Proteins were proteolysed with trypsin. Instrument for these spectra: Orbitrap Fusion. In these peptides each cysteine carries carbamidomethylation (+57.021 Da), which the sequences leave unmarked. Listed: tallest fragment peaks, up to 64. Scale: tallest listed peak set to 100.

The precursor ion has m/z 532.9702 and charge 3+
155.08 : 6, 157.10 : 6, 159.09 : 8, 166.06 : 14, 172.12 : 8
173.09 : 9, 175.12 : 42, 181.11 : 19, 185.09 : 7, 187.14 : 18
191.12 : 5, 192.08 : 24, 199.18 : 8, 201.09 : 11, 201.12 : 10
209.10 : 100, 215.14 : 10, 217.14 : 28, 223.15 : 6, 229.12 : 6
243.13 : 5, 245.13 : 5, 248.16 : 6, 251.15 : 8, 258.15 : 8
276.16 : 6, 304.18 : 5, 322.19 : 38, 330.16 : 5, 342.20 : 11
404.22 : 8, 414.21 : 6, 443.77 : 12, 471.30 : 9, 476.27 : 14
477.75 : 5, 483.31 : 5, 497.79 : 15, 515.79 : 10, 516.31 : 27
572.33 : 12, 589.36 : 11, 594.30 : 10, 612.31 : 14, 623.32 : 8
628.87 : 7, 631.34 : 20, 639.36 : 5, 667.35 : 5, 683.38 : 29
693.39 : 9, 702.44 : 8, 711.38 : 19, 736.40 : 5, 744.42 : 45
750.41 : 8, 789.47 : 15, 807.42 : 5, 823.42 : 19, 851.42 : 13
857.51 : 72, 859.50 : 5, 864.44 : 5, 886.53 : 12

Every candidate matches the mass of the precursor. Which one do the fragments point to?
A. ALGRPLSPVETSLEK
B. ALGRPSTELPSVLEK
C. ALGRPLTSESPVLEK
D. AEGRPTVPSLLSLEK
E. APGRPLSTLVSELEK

Result: D, AEGRPTVPSLLSLEK.

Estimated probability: 0.99
Peak annotations: {"276.16": "y_2", "476.27": "y_4", "589.36": "y_5", "702.44": "y_6", "789.47": "y_7", "886.53": "y_8", "443.77": "y_8++", "201.09": "b_2", "414.21": "b_4", "612.31": "b_6", "711.38": "b_7", "258.15": "y_2-H2O", "572.33": "y_5-NH3", "594.30": "b_6-H2O", "173.09": "a_2", "683.38": "a_7"}